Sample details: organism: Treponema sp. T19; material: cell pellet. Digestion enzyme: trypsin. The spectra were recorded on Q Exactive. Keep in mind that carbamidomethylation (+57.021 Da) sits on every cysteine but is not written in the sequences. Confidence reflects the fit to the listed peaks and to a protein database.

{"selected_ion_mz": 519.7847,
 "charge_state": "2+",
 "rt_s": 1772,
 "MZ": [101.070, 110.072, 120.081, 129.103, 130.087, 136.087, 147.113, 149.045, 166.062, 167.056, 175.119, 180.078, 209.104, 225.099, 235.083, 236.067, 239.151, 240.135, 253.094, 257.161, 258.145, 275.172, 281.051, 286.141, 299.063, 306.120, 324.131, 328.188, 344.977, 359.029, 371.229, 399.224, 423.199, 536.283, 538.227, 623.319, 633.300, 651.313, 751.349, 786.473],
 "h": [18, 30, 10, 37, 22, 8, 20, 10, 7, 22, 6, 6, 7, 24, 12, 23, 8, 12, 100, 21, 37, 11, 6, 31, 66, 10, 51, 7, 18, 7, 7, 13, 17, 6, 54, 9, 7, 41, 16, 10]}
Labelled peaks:
ion	m/z
y1	147.113
y2	275.172
b6	651.313
y1-H2O	129.103
y1-NH3	130.087
y2-H2O	257.161
y2-NH3	258.145
y3-NH3	371.229
b6-H2O	633.300
a6	623.319
internal DVL	328.188
immonium Q	101.070
immonium H	110.072
Call: AVEHDVLQK (high, 90%)
Modified residues: none; Calculated monoisotopic mass: 1037.5506 Da; Share of listed intensity explained: 32%; Cleavages seen: 3 of 8; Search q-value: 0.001; Protein match: Lipoprotein releasing system, permease (TPE_1970, S6A8U6); Residues: 113-121; Order taken from the database: A1-V6